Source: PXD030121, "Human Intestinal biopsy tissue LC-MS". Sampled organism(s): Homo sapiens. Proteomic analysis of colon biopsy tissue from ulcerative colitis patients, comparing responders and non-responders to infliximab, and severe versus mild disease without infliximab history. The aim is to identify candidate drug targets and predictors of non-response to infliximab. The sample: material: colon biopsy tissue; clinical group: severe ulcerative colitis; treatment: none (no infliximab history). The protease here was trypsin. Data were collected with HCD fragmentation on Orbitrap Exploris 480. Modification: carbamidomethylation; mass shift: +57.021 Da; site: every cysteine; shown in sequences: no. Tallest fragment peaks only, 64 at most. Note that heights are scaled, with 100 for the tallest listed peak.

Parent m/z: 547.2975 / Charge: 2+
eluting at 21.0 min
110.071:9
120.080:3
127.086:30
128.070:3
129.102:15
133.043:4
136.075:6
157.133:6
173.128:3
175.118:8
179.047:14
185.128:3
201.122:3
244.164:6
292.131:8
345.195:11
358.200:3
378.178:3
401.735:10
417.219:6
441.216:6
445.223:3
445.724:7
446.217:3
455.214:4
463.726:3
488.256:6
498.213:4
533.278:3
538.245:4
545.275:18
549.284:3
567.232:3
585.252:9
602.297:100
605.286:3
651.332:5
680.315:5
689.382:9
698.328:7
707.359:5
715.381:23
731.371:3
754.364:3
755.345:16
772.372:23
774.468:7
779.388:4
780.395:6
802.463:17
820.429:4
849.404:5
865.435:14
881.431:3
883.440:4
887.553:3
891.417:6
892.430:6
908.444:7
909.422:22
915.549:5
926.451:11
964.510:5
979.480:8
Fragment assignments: no assignments
Candidates: unassigned
Observed mass: 1092.580 Da